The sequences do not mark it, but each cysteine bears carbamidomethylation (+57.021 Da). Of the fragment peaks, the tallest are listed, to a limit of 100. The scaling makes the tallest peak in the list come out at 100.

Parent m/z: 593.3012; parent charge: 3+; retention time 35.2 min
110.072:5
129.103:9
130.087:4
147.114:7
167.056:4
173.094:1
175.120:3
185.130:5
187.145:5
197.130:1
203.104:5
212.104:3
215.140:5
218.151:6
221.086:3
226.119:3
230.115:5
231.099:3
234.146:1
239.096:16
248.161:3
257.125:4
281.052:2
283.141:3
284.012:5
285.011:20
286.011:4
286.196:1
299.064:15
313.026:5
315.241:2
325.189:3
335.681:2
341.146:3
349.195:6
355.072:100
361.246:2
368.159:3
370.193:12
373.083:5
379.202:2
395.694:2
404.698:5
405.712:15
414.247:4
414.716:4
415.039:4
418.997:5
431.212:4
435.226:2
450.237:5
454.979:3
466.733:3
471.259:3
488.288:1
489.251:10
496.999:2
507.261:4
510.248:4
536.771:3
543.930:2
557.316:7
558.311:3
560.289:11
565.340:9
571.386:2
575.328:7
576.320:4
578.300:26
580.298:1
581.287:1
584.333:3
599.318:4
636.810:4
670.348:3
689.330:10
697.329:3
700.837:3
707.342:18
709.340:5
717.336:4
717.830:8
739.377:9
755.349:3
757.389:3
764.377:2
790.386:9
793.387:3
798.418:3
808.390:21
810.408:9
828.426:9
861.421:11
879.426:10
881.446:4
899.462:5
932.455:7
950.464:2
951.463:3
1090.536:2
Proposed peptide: LTQQQASAAATEASAMAK (99%)
Molecular formula: C72H124N22O28S
Theoretical neutral mass: 1776.8676 Da
Precursor mass error: +8.0 ppm
Intensity explained: 42%
Bond coverage: 14 of 17
From protein: F-box-like/WD repeat-containing protein TBL1Y (TBL1Y, Q9BQ87)
Protein's organism: Homo sapiens
Marked peaks:
* 147.11 = y1
* 218.15 = y2
* 349.20 = y3
* 507.26 = y5
* 578.30 = y6
* 707.34 = y7
* 808.39 = y8
* 404.70 = y8²⁺
* 879.43 = y9
* 950.46 = y10
* 215.14 = b2
* 471.26 = b4
* 599.32 = b5
* 670.35 = b6
* 757.39 = b7
* 828.43 = b8
* 899.46 = b9
* 129.10 = y1-H2O
* 130.09 = y1-NH3
* 489.25 = y5-H2O
* 560.29 = y6-H2O
* 689.33 = y7-H2O
* 790.39 = y8-H2O
* 395.69 = y8-H2O²⁺
* 861.42 = y9-H2O
* 431.21 = y9-H2O²⁺
* 932.46 = y10-H2O
* 466.73 = y10-H2O²⁺
* 1090.54 = y12-H2O
* 581.29 = y13-H2O²⁺
* 709.34 = y15-H2O²⁺
* 197.13 = b2-H2O
* 325.19 = b3-H2O
* 739.38 = b7-H2O
* 810.41 = b8-H2O
* 881.45 = b9-H2O
* 187.15 = a2
* 212.10 = ASA-H2O internal
* 230.12 = ASA internal

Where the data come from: Sample species: Homo sapiens. Digestion enzyme: trypsin. Precursor fragmentation: HCD.